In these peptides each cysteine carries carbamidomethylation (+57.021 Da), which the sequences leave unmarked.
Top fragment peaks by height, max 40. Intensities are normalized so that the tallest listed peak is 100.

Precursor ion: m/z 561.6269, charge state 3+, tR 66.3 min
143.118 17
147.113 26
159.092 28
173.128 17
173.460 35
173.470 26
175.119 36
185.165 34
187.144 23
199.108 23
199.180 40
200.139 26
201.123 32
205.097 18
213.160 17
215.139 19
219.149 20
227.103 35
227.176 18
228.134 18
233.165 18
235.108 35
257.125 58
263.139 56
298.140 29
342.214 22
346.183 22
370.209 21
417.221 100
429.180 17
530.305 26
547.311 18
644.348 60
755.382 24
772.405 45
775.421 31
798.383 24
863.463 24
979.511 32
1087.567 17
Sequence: AANLPEAMIQNIANGR [0.99]
Mods: none
Matched intensity: 42%
Bond coverage: 10 of 15
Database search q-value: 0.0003
Residues the ladder does not order: A1-N3, P5-E6, A7-M8, N14-G15
Peak labels:
175.119: y1
257.125: b3
298.140: internal PEA
342.214: a4
346.183: y3
370.209: b4
417.221: y4
429.180: internal PEAM
530.305: y5
644.348: y6
755.382: y7-NH3
772.405: y7
798.383: b8
1087.567: y10

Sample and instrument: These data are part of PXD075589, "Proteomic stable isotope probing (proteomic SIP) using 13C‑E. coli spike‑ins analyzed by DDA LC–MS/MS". The sample: organism: mouse gut microbiome with Escherichia coli spike-in; material: feces peptides spiked with E. coli peptides; treatment: 13C-labeled E. coli peptide spike-in; dose: 2 atom% 13C. The digest was prepared with trypsin. Tandem mass spectra were obtained on Orbitrap Fusion by means of HCD fragmentation.